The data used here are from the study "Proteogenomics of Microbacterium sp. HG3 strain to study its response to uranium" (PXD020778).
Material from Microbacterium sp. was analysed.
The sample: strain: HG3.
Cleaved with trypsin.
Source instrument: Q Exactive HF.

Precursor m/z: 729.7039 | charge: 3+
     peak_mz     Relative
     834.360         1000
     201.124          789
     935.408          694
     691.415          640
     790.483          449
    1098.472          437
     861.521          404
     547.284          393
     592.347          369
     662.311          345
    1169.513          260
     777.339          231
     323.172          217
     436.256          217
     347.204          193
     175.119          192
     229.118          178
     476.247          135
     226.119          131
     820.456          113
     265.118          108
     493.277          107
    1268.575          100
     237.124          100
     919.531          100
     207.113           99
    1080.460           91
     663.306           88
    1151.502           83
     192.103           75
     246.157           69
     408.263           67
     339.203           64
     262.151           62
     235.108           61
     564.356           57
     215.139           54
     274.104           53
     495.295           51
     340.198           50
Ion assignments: {"175.119": "y1", "201.124": "a2", "207.113": "int AY-CO", "226.119": "int PQ", "229.118": "b2", "235.108": "int AY", "237.124": "int YT-CO", "246.157": "y2", "265.118": "int YT", "274.104": "int TGD", "323.172": "int PPQ", "339.203": "int PQI", "347.204": "y3", "436.256": "int LPPQ", "476.247": "y4", "493.277": "int PPQIG", "495.295": "int PQIGV", "547.284": "y5", "592.347": "int PPQIGV", "662.311": "y6", "777.339": "y7", "820.456": "b8", "834.360": "y8", "919.531": "b9", "935.408": "y9", "1080.460": "y10-H2O", "1098.472": "y10", "1151.502": "y11-H2O", "1169.513": "y11", "1268.575": "y12"}
Candidates, best first: {"DLPPQIGVVVAYTGDDAETAR": "99%"}
Modified residues: none | Formula: C95H151N25O34 | Precursor error: +2.0 ppm | Share of listed intensity explained: 78% | Bond coverage: 14 of 20 | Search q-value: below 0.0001 | Neutral mass: 2186.090 Da | Stretches of unproven order: D1-L2, P3-V8